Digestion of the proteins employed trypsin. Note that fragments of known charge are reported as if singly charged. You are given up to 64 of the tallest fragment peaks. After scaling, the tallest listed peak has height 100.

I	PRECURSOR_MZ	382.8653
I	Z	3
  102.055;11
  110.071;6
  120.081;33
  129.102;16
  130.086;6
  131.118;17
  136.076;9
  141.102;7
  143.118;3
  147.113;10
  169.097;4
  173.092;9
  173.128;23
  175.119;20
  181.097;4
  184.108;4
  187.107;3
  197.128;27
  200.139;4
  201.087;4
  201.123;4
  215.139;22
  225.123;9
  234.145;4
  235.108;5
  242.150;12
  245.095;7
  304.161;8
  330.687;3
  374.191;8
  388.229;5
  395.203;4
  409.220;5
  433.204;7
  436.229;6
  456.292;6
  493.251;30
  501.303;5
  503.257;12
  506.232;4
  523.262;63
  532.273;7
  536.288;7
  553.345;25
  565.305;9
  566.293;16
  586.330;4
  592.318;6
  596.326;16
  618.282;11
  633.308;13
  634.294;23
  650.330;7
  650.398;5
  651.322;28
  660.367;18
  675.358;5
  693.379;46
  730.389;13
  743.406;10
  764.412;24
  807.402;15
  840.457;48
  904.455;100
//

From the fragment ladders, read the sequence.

For the precursor at m/z 382.8653 in charge state 3+, the neutral mass is 1145.574 Da.

The y ions, taken from the C-terminus, build up from water plus a proton (19.018):
y1 175.119: +156.101 = R
y2 304.161: +129.042 = E
y3 433.204: +129.043 = E
y4 532.273: +99.069 = V
y5 660.367: +128.094 = K
y6 807.402: +147.035 = M(+15.99)
y7 904.455: +97.053 = P
Final y -> MH+: 242.13 = tentatively E + L/I, or K + N, order unknown

Sequence with mass gaps: (242.13 Da)PM[Oxidation]KVEER.

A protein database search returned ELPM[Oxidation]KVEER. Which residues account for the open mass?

242.13 = EL (calculated 242.127)
Calculated mass 1145.575 Da; observed 1145.574 Da.

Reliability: confident
Annotated peaks: y1 +R at 175.119 | y2 +E at 304.161 | y3 +E at 433.204 | y4 +V at 532.273 | y5 +K at 660.367 | y5 2+ at 330.687 | y6 +M[Oxidation] at 807.402 | y7 +P at 904.455 | y6-CH4SO at 743.406 | y6-H2O 2+ at 395.203 | y7-CH4SO at 840.457 | b2-H2O at 225.123 | a1 at 102.055 | a2 at 215.139